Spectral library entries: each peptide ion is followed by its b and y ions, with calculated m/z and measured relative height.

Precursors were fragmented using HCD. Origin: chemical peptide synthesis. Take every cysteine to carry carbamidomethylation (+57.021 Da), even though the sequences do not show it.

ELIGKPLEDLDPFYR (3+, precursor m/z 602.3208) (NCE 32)
582.303 ... 100 = y4
291.655 ... 26 = y4++
697.330 ... 16 = y5
632.814 ... 14 = y10++
1264.621 ... 12 = y10
485.251 ... 11 = y3
243.134 ... 10 = b2
725.372 ... 8 = y12++
175.119 ... 8 = y1
781.914 ... 8 = y13++
925.441 ... 7 = y7
810.414 ... 6 = y6
1054.484 ... 5 = y8
338.182 ... 4 = y2
696.862 ... 3 = y11++
995.541 ... 3 = b9
638.387 ... 3 = b6
349.169 ... 2 = y5++
1167.568 ... 2 = y9
1223.652 ... 1 = b11
356.218 ... 1 = b3
319.697 ... 1 = b6++

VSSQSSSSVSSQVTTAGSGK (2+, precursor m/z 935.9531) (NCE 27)
1022.511 ... 100 = y11
1382.676 ... 60 = y15
621.320 ... 59 = y7
348.188 ... 47 = y4
1208.612 ... 47 = y13
1295.644 ... 41 = y14
1121.580 ... 35 = y12
935.479 ... 34 = y10
419.225 ... 31 = y5
520.273 ... 30 = y6
720.389 ... 24 = y8
187.108 ... 21 = b2
274.140 ... 16 = b3
576.262 ... 16 = b6
489.230 ... 14 = b5
204.134 ... 14 = y2
291.166 ... 13 = y3
848.447 ... 13 = y9
663.294 ... 9 = b7
1250.586 ... 9 = b13
842.903 ... 8 = y18++
799.387 ... 6 = y17++
750.326 ... 5 = b8

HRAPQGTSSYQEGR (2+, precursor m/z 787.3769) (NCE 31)
1280.587 ... 100 = y12
1209.549 ... 61 = y11
1342.613 ... 61 = b12
232.140 ... 60 = y2
294.167 ... 45 = b2
718.847 ... 22 = y13++
365.204 ... 21 = b3
671.810 ... 21 = b12++
175.119 ... 19 = y1
984.438 ... 18 = y9
1399.635 ... 15 = b13

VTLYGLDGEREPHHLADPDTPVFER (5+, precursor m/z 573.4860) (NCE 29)
324.179 ... 100 = y5++
647.351 ... 83 = y5
451.230 ... 81 = y3
550.298 ... 45 = y4
201.123 ... 37 = b2
796.384 ... 22 = y21+++
175.119 ... 13 = y1
952.469 ... 11 = b17++
1058.508 ... 10 = b19++
374.703 ... 9 = y6++
734.365 ... 7 = b13++
304.162 ... 7 = y2
226.119 ... 6 = y3++
748.399 ... 6 = y6
635.315 ... 6 = b17+++
639.318 ... 6 = y16+++
706.008 ... 5 = b19+++
850.738 ... 4 = y22+++
739.682 ... 3 = y19+++
739.691 ... 3 = b20+++
480.743 ... 3 = y8++
314.207 ... 3 = b3
538.256 ... 3 = y9++
477.271 ... 3 = b4
960.479 ... 3 = y8
630.317 ... 3 = y11++
802.894 ... 2 = b14++
859.436 ... 2 = b15++
894.955 ... 2 = b16++
667.666 ... 1 = b18+++

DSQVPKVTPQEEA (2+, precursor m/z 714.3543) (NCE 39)
331.125 ... 100 = b3
573.251 ... 78 = y5
430.193 ... 35 = b4
203.066 ... 33 = b2
998.515 ... 32 = y9
855.457 ... 19 = b8
674.299 ... 17 = y6
754.409 ... 16 = b7
656.841 ... 9 = y12++
219.098 ... 8 = y2
476.199 ... 8 = y4
527.246 ... 4 = b5
348.140 ... 4 = y3
655.341 ... 2 = b6
1097.584 ... 2 = y10

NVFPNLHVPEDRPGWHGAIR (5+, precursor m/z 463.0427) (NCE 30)
695.852 ... 100 = y12++
464.237 ... 42 = y12+++
416.262 ... 16 = y4
388.872 ... 15 = y10+++
651.006 ... 14 = y17+++
745.387 ... 13 = y13++
525.291 ... 9 = y9++
582.805 ... 9 = y10++
618.655 ... 8 = y16+++
647.326 ... 8 = y11++
813.916 ... 7 = y14++
542.946 ... 7 = y14+++
175.119 ... 7 = y1
214.119 ... 7 = b2
870.458 ... 5 = y15++
580.641 ... 4 = y15+++
447.241 ... 2 = y8++
277.164 ... 2 = y5++
927.480 ... 2 = y16++
497.260 ... 2 = y13+++
553.320 ... 2 = y5
350.530 ... 2 = y9+++
893.474 ... 1 = y8
359.240 ... 1 = y3

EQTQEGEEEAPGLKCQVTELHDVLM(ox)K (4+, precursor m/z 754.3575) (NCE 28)
800.391 ... 100 = y21+++
942.490 ... 66 = y16++
843.405 ... 61 = y22+++
258.108 ... 47 = b2
628.662 ... 39 = y16+++
919.774 ... 37 = y24+++
738.370 ... 26 = y19+++
359.156 ... 22 = b3
652.341 ... 21 = y17+++
978.008 ... 17 = y17++
695.355 ... 14 = y18+++
758.387 ... 14 = y6
886.091 ... 12 = y23+++
781.384 ... 11 = y20+++
1101.561 ... 9 = y9
621.328 ... 9 = y5
147.113 ... 8 = y1
1042.529 ... 8 = y18++
1200.083 ... 8 = y21++
1107.051 ... 8 = y19++
294.148 ... 7 = y2
379.697 ... 7 = y6++
1264.604 ... 7 = y22++
506.301 ... 7 = y4
551.284 ... 7 = y9++
893.963 ... 7 = y15++
436.239 ... 7 = y7++
744.863 ... 6 = y12++
808.910 ... 6 = y13++
871.471 ... 5 = y7
1000.513 ... 5 = y8
407.232 ... 4 = y3
616.257 ... 4 = b5
865.452 ... 3 = y14++
487.215 ... 3 = b4
1060.406 ... 3 = b9
931.364 ... 3 = b8
500.760 ... 2 = y8++

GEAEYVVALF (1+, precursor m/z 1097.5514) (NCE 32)
258.108 ... 100 = b3
649.283 ... 74 = b6
387.151 ... 70 = b4
550.214 ... 57 = b5
187.071 ... 41 = b2
748.351 ... 21 = b7
279.170 ... 19 = y2
819.388 ... 16 = b8
166.086 ... 6 = y1
932.472 ... 3 = b9

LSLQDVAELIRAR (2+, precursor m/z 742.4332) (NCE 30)
464.290 ... 100 = y8++
642.375 ... 20 = y11++
175.119 ... 16 = y1
685.891 ... 12 = y12++
927.573 ... 12 = y8
828.505 ... 11 = y7
201.123 ... 10 = b2
628.425 ... 9 = y5
557.293 ... 8 = b5
1309.747 ... 8 = b12
246.156 ... 8 = y2
1042.600 ... 8 = y9
585.833 ... 7 = y10++
757.468 ... 3 = y6
442.266 ... 3 = b4
414.756 ... 3 = y7++
856.441 ... 2 = b8
521.804 ... 2 = y9++
515.341 ... 2 = y4
656.361 ... 2 = b6
402.257 ... 2 = y3

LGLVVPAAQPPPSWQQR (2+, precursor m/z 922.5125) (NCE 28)
995.506 ... 100 = y8
1362.691 ... 74 = y12
681.849 ... 39 = y12++
383.265 ... 35 = b4
482.334 ... 20 = b5
849.519 ... 18 = b9
284.197 ... 14 = b3
1123.564 ... 12 = y9
898.453 ... 10 = y7
731.383 ... 9 = y13++
498.257 ... 8 = y8++
1194.601 ... 6 = y10
1461.760 ... 5 = y13
721.461 ... 5 = b8
1265.639 ... 4 = y11
801.400 ... 3 = y6
650.424 ... 2 = b7
579.386 ... 2 = b6
431.236 ... 1 = y3
175.119 ... 1 = y1
617.315 ... 1 = y4
704.347 ... 1 = y5
303.178 ... 1 = y2
171.113 ... 1 = b2
562.286 ... 1 = y9++